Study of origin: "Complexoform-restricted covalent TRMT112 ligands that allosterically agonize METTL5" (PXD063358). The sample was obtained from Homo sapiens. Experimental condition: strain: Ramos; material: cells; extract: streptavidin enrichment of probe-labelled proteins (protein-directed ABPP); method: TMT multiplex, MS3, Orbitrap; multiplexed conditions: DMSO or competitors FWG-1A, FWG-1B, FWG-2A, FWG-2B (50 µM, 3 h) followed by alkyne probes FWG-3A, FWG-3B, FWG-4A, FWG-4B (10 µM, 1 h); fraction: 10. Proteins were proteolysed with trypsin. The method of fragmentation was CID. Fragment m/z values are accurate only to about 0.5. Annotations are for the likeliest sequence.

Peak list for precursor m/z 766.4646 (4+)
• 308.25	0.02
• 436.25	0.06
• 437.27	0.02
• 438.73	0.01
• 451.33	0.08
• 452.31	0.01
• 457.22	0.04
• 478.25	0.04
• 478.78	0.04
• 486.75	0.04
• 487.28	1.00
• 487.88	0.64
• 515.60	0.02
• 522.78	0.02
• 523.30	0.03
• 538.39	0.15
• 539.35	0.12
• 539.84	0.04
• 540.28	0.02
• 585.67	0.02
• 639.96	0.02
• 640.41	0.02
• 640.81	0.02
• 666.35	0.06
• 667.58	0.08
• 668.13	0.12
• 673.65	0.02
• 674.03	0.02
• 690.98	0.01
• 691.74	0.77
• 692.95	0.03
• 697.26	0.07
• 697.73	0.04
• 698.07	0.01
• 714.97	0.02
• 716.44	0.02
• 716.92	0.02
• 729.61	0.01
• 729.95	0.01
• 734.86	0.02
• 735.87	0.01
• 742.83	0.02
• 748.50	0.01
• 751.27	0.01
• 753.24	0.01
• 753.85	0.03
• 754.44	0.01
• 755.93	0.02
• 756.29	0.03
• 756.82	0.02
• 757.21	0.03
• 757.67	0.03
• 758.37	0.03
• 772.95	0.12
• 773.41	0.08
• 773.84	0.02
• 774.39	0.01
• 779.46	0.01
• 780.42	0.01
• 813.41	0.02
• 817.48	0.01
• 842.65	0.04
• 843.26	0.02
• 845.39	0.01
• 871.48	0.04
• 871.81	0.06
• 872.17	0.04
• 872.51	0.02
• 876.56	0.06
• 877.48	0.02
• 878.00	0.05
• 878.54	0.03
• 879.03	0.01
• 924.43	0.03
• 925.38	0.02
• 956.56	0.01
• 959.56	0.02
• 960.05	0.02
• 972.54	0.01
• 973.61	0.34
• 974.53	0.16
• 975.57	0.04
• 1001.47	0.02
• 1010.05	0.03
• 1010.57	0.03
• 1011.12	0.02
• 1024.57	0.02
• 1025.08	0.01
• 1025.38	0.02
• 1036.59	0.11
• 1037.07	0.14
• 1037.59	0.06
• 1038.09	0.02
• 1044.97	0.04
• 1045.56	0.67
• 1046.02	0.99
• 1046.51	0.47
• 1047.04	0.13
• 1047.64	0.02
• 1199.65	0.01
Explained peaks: y6^2 487.28, b13^2 1046.02, y6 973.61, y6 iso1 974.53, y2 538.39, b8^2 772.95, b13-H2O^2 1036.59, y1 451.33, y5 876.56, y3 666.35, b11^2 959.56, y5 iso1 877.48, y1 iso1 452.31
Possible sequences:
1. [+304.2071]-QLVK[+304.2071]PEQLPIYTAPPLQSK[+304.2071] - very high, 99%
Precursor mass error: -2.2 ppm; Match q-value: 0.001; Protein match: MICOS complex subunit MIC27 (APOOL, Q6UXV4); Taxon: Homo sapiens